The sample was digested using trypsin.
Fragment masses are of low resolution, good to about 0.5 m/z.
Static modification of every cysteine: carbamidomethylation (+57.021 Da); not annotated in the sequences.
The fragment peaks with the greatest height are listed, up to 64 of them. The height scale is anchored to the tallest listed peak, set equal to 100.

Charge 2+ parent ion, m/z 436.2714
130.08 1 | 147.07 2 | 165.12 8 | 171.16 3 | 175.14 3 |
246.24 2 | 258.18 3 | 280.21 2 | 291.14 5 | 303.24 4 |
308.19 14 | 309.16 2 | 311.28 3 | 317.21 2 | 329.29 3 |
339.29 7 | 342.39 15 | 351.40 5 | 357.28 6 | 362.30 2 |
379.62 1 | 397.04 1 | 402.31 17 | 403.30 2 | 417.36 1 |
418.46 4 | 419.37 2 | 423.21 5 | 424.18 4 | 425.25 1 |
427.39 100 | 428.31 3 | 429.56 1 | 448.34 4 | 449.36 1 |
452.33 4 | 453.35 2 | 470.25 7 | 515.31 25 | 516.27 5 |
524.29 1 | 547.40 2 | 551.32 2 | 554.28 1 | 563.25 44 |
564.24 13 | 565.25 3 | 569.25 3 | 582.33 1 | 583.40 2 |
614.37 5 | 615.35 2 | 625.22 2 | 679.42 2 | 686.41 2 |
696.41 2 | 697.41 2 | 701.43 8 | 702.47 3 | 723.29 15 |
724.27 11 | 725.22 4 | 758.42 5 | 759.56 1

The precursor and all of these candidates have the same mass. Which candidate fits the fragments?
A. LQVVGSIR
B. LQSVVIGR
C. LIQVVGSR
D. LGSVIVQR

D
b and y ions matched to peaks: 4 for A, 6 for B, 5 for C and 16 for D.

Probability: 99%
Explained peaks: 175.14: y1 +R | 303.24: y2 +Q | 402.31: y3 +V | 515.31: y4 +I | 614.37: y5 +V | 308.19: y5^2 | 701.43: y6 +S | 758.42: y7 +G | 171.16: b2 +LG | 357.28: b4 +SV | 470.25: b5 +I | 569.25: b6 +V | 342.39: y6-18^2 | 452.33: b5-18 | 427.39: precursor-18^2 | 403.30: y3+i | 453.35: b5-18+i | 516.27: y4+i | 615.35: y5+i | 702.47: y6+i | 759.56: y7+i